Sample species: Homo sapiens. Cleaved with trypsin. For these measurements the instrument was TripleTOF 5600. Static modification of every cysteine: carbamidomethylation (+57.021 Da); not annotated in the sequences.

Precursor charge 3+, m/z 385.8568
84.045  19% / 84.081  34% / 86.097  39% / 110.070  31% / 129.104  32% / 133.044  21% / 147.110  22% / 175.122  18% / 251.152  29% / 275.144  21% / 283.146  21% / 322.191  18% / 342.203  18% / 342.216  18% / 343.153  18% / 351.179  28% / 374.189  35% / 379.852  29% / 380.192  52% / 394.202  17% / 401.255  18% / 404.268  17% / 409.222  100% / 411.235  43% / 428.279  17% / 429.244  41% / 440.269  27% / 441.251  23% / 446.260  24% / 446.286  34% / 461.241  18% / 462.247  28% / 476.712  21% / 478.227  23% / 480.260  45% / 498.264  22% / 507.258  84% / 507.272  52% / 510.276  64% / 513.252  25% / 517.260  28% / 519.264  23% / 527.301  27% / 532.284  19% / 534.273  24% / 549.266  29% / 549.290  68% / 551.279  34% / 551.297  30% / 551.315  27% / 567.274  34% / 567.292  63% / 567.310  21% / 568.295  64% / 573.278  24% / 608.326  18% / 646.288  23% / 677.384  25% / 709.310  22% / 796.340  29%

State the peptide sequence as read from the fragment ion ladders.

In neutral form, the 3+ precursor at m/z 385.8568 has a mass of 1154.549 Da.

In the y series, reading runs from the C-terminus and begins at water plus a proton (19.018):
y1 175.122: +156.104 = R
y2 322.191: +147.069 = F
y3 409.222: +87.031 = S
y4 510.276: +101.054 = T
y5 567.292: +57.016 = G
What is left from the last y ion to MH+: 588.26 = a gap (residues unknown)

Stepping through the b ions from the N-terminus, beginning from a proton (1.007):
b? 342.216: +341.209 = a gap (residues unknown)
b? 429.244: +87.028 = S
b? 646.288: +217.044 = possibly C(+57.02) + G (order not shown)

b 429.244 plus y 567.292 differs from the neutral mass plus two protons by 160.03 = C(+57.02)

Together the steps give (341.209 Da)SCGTSFR, with each open stretch written as its mass.

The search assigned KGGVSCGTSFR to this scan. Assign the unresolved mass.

- KGGV: calculated 341.206, observed 341.209
Total: 1154.550 Da calculated, 1154.549 Da from the precursor.

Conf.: 0.99
Ion assignments: {"y3": 409.22, "y5-H2O": 549.29, "y4": 510.28, "y5": 567.29, "b5-H2O": 411.24, "b5": 429.24, "Imm-K-NH3": 84.08, "y7-H2O": 796.34, "precursor-H2O(3+)": 379.85, "b7": 646.29, "y6-H2O": 709.31, "y9-H2O(2+)": 476.71, "y5-H2O(2+)": 275.14, "Imm-C(cam)": 133.04, "y2": 322.19, "b4": 342.22, "y1": 175.12, "a5": 401.26}